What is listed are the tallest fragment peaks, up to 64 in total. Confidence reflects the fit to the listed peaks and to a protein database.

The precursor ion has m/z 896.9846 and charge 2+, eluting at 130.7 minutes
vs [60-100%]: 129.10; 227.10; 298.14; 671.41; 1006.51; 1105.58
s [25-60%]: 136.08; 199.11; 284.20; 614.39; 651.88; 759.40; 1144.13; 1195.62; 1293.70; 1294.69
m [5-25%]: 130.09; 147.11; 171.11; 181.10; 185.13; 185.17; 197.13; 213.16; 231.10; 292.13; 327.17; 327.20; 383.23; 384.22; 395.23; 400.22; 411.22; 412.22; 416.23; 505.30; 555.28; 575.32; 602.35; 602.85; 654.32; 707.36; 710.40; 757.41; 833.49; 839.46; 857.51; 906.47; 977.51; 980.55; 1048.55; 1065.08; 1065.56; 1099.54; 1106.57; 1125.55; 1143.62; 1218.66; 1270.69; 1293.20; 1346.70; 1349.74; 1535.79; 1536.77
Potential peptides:
* LGLYQLVGEISDVGTTK (0.99)
Theoretical neutral mass: 1791.9618 Da; Mass error: -4.0 ppm; Explained intensity: 27%; Cleavages seen: 8 of 16; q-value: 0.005
Interpreted peaks: 129.10 -> y1-H2O+, 130.09 -> y1-NH3+, 136.08 -> Y immonium, 147.11 -> y1+, 171.11 -> b2+, 284.20 -> b3+, 505.30 -> y5+, 575.32 -> b5+, 707.36 -> y7+, 1006.51 -> y10+, 1105.58 -> y11+, 1218.66 -> y12+

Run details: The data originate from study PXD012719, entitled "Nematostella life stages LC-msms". The sample analysed here came from Nematostella vectensis. The protease here was trypsin. Instrument = Q Exactive; fragmentation = HCD.